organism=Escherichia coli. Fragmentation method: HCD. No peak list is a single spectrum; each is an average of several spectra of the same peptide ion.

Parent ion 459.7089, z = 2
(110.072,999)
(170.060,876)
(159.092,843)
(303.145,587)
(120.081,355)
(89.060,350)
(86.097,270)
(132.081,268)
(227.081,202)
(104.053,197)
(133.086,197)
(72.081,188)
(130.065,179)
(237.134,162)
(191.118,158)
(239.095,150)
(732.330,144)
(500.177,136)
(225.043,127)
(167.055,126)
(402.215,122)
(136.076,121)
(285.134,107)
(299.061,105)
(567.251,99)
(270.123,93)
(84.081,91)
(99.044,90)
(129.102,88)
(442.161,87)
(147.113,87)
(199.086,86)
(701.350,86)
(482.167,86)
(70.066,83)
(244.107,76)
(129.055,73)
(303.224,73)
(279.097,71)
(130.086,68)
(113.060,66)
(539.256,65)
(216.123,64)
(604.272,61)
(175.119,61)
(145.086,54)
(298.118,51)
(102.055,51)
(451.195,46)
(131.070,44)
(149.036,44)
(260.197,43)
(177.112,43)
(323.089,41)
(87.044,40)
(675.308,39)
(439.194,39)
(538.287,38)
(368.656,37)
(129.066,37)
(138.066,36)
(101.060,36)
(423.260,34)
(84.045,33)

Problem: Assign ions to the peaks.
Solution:
303.145 y2 +HF
402.215 y3 +V
604.272 y5 +SD
675.308 y6 +A
732.330 y7 +G
244.107 b2 +WG
285.134 y2-H2O
451.195 precursor-NH3(2+)
439.194 internal SDVH
72.081 immonium V
110.072 immonium H
120.081 immonium F
159.092 immonium W

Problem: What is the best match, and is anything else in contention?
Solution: WGASDVHF
ID confidence: 99%

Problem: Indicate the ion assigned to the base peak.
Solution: The peak at m/z 110.072 is assigned to immonium H, which represents the immonium ion of histidine.

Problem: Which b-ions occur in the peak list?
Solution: b2.